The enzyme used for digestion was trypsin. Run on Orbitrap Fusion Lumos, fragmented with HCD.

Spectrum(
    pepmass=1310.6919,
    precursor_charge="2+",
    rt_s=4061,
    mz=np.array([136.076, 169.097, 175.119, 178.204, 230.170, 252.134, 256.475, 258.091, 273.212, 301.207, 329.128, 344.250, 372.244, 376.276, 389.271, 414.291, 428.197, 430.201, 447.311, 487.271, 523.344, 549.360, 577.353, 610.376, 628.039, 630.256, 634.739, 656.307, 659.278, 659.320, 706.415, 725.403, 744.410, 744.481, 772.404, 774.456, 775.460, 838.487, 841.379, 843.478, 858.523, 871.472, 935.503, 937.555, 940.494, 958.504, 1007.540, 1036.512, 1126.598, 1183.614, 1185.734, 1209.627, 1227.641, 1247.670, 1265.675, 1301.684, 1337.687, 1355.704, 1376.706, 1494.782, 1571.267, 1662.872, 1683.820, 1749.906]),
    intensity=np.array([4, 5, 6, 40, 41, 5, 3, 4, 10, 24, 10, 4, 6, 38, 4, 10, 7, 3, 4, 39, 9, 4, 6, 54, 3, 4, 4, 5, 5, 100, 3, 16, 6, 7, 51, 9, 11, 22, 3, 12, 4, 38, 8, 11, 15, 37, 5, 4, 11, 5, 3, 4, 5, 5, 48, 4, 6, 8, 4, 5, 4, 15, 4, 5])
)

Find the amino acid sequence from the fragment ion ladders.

The precursor sits at m/z 1310.6919 with charge 2+, so the neutral mass is 2619.369 Da.

y fragments, read from the C-terminus, starting with one water and one proton (19.018):
y1 376.276: +357.258 = K(+229.16)
y2 523.344: +147.068 = F
y3 610.376: +87.032 = S
y4 725.403: +115.027 = D
y5 838.487: +113.084 = L/I
y6 937.555: +99.068 = V
y? 1265.675: +328.120 = a stretch of undetermined residues
y? 1494.782: +229.107 = possibly Q + T
y? 1662.872: +168.090 = possibly A + P
y? 1749.906: +87.034 = S
Step from the final y ion to the whole peptide (MH+): 870.47 = a stretch of undetermined residues

Series: b; read from: N-terminus; start: a proton (1.007):
b1 301.207: +300.200 = A with the terminal +229.16
b2 372.244: +71.037 = A
b3 487.271: +115.027 = D
b5 659.320: +172.049 = possibly D + G
b6 772.404: +113.084 = L/I
b7 871.472: +99.068 = V
b8 958.504: +87.032 = S
b10 1126.598: +168.094 = possibly A + P
b11 1227.641: +101.043 = T
b12 1355.704: +128.063 = Q
b? 1683.820: +328.116 = a stretch of undetermined residues

What the steps support is [+229.1629]-AAD[172.049]LVS[168.094]TQ[328.116]VLDSFK[+229.1629]; they leave the rest open. L stands for leucine or isoleucine, which have the same mass.

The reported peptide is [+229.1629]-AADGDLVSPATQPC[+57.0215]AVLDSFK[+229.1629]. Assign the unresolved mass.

GD accounts for the 172.049 gap (calc. 172.048).
PA accounts for the 168.094 gap (calc. 168.090).
PC[+57.0215]A accounts for the 328.116 gap (calc. 328.121).
Calculated mass 2619.362 Da; observed 2619.369 Da.

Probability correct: 99%
Peak annotations: int. PA at 169.097, cleaved tag at 230.170, int. PC[+57.0215] at 258.091, a1 at 273.212, b1 at 301.207, int. PC[+57.0215]A at 329.128, a2 at 344.250, b2 at 372.244, y1 at 376.276, int. PC[+57.0215]AV at 428.197, b3 at 487.271, y2 at 523.344, y3 at 610.376, int. PC[+57.0215]AVLD at 656.307, b5 at 659.320, y4 at 725.403, a6 at 744.410, b6 at 772.404, y5 at 838.487, a7 at 843.478, b7 at 871.472, y6 at 937.555, b8-H2O at 940.494, b8 at 958.504, b10 at 1126.598, b11-H2O at 1209.627, b11 at 1227.641, y9-H2O at 1247.670, y9 at 1265.675, precursor-H2O 2+ at 1301.684, b12-H2O at 1337.687, b12 at 1355.704, y10-NH3 at 1376.706, y11 at 1494.782, y13 at 1662.872, b15 at 1683.820, y14 at 1749.906